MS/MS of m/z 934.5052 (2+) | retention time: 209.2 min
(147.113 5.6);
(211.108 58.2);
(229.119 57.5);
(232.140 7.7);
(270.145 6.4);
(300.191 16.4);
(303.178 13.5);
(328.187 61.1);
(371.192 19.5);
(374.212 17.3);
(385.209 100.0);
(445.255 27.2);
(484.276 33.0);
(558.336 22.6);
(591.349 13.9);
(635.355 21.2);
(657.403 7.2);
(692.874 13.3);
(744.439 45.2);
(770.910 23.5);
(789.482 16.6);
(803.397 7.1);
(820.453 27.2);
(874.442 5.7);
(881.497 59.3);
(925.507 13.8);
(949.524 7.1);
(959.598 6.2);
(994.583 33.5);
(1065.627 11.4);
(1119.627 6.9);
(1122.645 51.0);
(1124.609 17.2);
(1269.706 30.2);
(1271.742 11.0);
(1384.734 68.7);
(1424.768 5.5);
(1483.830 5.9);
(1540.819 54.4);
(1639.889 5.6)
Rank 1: (ac)-SVVGVDFGALHSVIAAAGR (99%)
Modified residues: acetylation on the N-terminus
Molecular formula: C83H134N24O25
Precursor mass error: +0.3 ppm
Matched intensity: 91%
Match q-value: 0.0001
From protein: Heat shock protein belonging to the HSP70 family (HSP70_1, B8BQL0)
Protein positions: 2-20
Precursor neutral mass: 1866.996 Da
Stretches of unproven order: S1-V2, G18-R19
Peaks accounted for:
| m/z | ion |
|---|---|
| 385.209 | b4 |
| 1384.734 | y14 |
| 328.187 | b3 |
| 881.497 | y9 |
| 211.108 | b2-H2O |
| 229.119 | b2 |
| 1540.819 | y16 |
| 1122.645 | y12 |
| 744.439 | y8 |
| 994.583 | y10 |
| 484.276 | b5 |
| 1269.706 | y13 |
| 445.255 | y5 |
| 820.453 | y17^2 |
| 770.910 | y16^2 |
| 558.336 | y6 |
| 635.355 | y13^2 |
| 371.192 | int VGVD |
| 374.212 | y4 |
| 300.191 | a3 |
| 925.507 | precursor-H2O^2 |
| 303.178 | y3 |
| 692.874 | y14^2 |
| 1065.627 | y11 |
| 232.140 | y2 |
| 657.403 | y7 |
| 803.397 | b8 |
| 1483.830 | y15 |
| 874.442 | b9 |
| 1639.889 | y17 |

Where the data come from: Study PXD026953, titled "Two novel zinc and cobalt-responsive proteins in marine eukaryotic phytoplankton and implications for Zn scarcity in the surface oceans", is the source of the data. Recorded for this sample: organism: Thalassiosira pseudonana; strain: CCMP1335; material: whole cells; treatment: zinc added (no cobalt); time: log phase; medium: EDTA-buffered trace metal seawater medium. Cleaved with trypsin. MS used: Q Exactive.